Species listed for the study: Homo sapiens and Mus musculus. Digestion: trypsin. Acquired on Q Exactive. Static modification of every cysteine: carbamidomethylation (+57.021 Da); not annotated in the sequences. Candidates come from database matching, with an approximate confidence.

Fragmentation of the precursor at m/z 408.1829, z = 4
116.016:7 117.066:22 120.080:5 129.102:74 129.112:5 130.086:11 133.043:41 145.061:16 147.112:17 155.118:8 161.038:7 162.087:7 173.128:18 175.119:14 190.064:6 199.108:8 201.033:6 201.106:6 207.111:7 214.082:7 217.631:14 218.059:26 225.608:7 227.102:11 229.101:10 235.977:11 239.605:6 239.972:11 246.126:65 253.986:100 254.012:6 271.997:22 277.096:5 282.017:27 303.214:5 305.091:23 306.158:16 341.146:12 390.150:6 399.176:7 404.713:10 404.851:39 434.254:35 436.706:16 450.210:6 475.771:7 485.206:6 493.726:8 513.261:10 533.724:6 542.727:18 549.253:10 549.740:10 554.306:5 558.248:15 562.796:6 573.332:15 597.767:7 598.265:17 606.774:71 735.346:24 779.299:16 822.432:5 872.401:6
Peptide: SGCIPENHGEDMRK (confidence 0.99)
Modifications: only the fixed ones; Formula: C64H104N22O24S2; Theoretical neutral mass: 1628.7035 Da; Backbone bonds with an ion: 10 of 13; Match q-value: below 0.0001
What each peak is:
116.016 7 none
117.066 22 a2
120.080 5 none
129.102 74 y1-H2O
129.112 5 R immonium
130.086 11 y1-NH3
133.043 41 C(cam) immonium
145.061 16 b2
147.112 17 y1
155.118 8 none
161.038 7 none
162.087 7 none
173.128 18 none
175.119 14 none
190.064 6 none
199.108 8 none
201.033 6 none
201.106 6 none
207.111 7 none
214.082 7 none
217.631 14 y3^2+
218.059 26 none
225.608 7 none
227.102 11 none
229.101 10 none
235.977 11 none
239.605 6 none
239.972 11 none
246.126 65 none
253.986 100 none
254.012 6 none
271.997 22 none
277.096 5 a3
282.017 27 none
303.214 5 y2
305.091 23 b3
306.158 16 none
341.146 12 int(PEN)
390.150 6 none
399.176 7 none
404.713 10 none
404.851 39 y10^3+
434.254 35 y3
436.706 16 y7^2+
450.210 6 none
475.771 7 none
485.206 6 none
493.726 8 y8^2+
513.261 10 none
533.724 6 none
542.727 18 none
549.253 10 none
549.740 10 y9-NH3^2+
554.306 5 none
558.248 15 y9^2+
562.796 6 none
573.332 15 none
597.767 7 y10-H2O^2+
598.265 17 y10-NH3^2+
606.774 71 y10^2+
735.346 24 y6
779.299 16 none
822.432 5 none
872.401 6 y7